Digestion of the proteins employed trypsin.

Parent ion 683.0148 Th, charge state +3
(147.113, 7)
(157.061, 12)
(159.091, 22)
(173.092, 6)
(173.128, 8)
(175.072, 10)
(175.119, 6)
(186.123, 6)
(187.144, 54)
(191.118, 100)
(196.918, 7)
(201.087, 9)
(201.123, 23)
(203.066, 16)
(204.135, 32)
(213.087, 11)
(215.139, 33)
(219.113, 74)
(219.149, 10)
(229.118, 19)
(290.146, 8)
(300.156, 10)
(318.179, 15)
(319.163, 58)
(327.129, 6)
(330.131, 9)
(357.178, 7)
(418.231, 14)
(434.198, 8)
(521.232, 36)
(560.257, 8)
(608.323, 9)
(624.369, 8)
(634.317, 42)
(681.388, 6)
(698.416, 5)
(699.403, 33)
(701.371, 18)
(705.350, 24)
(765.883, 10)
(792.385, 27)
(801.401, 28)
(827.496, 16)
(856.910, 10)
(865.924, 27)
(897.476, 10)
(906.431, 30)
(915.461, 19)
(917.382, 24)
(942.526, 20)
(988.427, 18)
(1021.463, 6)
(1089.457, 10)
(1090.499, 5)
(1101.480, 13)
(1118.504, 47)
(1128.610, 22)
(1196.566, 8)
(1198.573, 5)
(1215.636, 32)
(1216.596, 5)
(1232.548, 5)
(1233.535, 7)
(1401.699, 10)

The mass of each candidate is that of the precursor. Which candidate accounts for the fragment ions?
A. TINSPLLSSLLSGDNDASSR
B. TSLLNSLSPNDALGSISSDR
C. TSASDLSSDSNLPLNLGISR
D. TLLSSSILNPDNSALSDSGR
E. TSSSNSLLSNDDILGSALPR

D, i.e. TLLSSSILNPDNSALSDSGR. How many b and y ions does each candidate match? 3 for A, 2 for B, 1 for C, 11 for D and 1 for E.

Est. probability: 99%
Ions assigned: 187.144 -> a2; 1118.504 -> y11; 634.317 -> y6; 521.232 -> y5; 215.139 -> b2; 906.431 -> y9; 792.385 -> y8; 705.350 -> y7; 1101.480 -> y11-NH3; 434.198 -> y4; 1021.463 -> y10; 175.119 -> y1; 327.129 -> int NPD; 1232.548 -> y12